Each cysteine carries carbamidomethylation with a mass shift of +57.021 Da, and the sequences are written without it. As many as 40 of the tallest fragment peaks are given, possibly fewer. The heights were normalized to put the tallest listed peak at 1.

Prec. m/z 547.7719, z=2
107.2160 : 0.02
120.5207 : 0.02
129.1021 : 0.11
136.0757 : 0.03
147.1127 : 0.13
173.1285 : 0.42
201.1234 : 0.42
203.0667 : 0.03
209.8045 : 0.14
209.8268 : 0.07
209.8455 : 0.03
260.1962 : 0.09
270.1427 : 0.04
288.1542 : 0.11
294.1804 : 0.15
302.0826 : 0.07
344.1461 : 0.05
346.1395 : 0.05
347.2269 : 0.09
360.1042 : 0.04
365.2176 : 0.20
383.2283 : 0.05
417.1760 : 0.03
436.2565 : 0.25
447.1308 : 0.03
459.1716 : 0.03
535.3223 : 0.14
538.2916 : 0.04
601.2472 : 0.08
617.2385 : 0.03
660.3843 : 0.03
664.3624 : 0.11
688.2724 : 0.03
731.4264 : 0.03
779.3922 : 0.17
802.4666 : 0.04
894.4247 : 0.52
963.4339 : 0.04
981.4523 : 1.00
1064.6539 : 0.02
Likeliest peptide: ISDDEVAAFK (confidence 99%)
PTMs: none
Formula: C48H75N11O18
Explained intensity: 79%
Cleavages seen: 9 of 9
Protein: Tagatose-6-phosphate kinase (BSQ49_00325, A0A3Q8CAS1)
Taxon: Liquorilactobacillus hordei
Order not fixed by the main ion series: none
Marked peaks:
- y1-H2O, 129.1021
- y1, 147.1127
- a2, 173.1285
- b2, 201.1234
- int. SD, 203.0667
- a3, 288.1542
- y2, 294.1804
- int. DEV, 344.1461
- int. DDE, 360.1042
- y3, 365.2176
- y4, 436.2565
- int. DDEV, 459.1716
- y5, 535.3223
- y6, 664.3624
- y7, 779.3922
- y8, 894.4247
- y9-H2O, 963.4339
- y9, 981.4523

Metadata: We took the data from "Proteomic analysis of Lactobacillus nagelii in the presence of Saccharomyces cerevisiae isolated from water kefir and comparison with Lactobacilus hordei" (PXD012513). Conditions of this sample: organism: Liquorilactobacillus hordei; strain: TMW 1.1822; material: whole culture cells; treatment: none (single culture); time: 10 hour; medium: water kefir medium. The peptides result from digestion with trypsin. Peptides were fragmented with HCD and the spectra were recorded on Q Exactive HF.